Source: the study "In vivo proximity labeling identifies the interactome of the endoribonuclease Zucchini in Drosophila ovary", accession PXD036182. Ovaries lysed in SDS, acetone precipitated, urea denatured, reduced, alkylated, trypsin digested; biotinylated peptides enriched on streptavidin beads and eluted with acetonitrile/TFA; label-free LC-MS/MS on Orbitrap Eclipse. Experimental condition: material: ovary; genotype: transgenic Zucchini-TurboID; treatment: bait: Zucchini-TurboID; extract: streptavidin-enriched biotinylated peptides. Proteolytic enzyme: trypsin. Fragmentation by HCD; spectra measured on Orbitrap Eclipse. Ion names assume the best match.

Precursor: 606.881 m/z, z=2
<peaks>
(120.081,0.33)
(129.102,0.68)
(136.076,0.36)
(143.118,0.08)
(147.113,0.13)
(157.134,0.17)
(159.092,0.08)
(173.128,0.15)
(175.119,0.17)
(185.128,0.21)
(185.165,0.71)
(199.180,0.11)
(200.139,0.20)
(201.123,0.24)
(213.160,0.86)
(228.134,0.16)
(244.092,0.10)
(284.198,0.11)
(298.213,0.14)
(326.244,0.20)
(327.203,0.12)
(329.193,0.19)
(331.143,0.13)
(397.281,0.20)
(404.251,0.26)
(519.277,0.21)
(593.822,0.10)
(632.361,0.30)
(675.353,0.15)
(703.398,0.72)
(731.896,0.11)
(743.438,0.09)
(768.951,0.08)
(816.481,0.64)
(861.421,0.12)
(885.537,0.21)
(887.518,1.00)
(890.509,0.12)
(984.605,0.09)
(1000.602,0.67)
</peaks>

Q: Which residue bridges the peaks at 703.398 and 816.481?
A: gap=113.083; residue=leucine or isoleucine (L/I); residue mass=113.084

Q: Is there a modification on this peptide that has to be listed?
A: Modifications to report: none.

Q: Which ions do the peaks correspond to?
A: {"y1 +K": 147.113, "y4 +GSL": 404.251, "y5 +D": 519.277, "y6 +L": 632.361, "y7 +A": 703.398, "y8 +I": 816.481, "y9 +A": 887.518, "y10 +I": 1000.602, "b2 +VL": 213.160, "b3 +I": 326.244, "b4 +A": 397.281, "y1-H2O": 129.102, "a2": 185.165, "int(IA-CO)": 157.134, "int(SL-CO)": 173.128, "int(IA)": 185.128, "int(SL)": 201.123, "int(LIA)": 298.213}

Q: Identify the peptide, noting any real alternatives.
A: VLIAIALDGSLK (very high, 99%)